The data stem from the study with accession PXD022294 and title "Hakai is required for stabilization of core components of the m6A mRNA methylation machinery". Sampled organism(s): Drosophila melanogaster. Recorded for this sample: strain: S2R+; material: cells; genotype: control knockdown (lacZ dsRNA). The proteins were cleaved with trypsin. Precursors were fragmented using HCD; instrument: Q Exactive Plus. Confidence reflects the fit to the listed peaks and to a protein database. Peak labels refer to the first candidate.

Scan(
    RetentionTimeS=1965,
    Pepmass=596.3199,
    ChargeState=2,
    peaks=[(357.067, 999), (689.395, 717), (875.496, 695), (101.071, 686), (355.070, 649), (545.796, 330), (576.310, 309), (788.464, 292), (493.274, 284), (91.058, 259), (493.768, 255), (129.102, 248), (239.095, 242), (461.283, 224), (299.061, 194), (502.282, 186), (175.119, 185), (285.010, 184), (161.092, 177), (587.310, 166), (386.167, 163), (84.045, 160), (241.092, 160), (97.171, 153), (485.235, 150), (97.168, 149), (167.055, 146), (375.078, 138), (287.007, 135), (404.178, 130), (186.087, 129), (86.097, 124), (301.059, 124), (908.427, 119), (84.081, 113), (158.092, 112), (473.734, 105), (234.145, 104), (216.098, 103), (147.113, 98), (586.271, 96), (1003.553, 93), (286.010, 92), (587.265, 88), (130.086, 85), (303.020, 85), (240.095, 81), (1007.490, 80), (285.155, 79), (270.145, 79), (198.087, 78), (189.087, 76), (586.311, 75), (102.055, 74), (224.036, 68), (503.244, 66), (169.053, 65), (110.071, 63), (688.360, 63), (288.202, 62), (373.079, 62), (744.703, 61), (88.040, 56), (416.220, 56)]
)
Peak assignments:
  175.119 y(1)+
  461.283 y(4)+
  576.310 y(5)+
  689.395 y(6)+
  788.464 y(7)+
  875.496 y(8)+
  1003.553 y(9)+
  502.282 y(9)++
  545.796 y(10)++
  189.087 b(2)+
  404.178 b(4)+
  503.244 b(5)+
  158.092 y(1)-NH3+
  493.274 y(9)-H2O++
  493.768 y(9)-NH3++
  386.167 b(4)-H2O+
  485.235 b(5)-H2O+
  161.092 a(2)+
  587.310 precursor-H2O++
  198.087 internal SQ-H2O
  216.098 internal SQ
  84.045 imm(Q-NH3)
  84.081 imm(K-NH3)
  86.097 imm(L/I)
  88.040 imm(D)
  101.071 imm(Q)
Top candidate: TSQSVIDASKR
Posterior probability: 99%
PTMs: none
Calculated mass: 1190.6255 Da
Mass error: -0.2 ppm
Bonds covered: 8 of 10
Residues the ladder does not order: A8-K10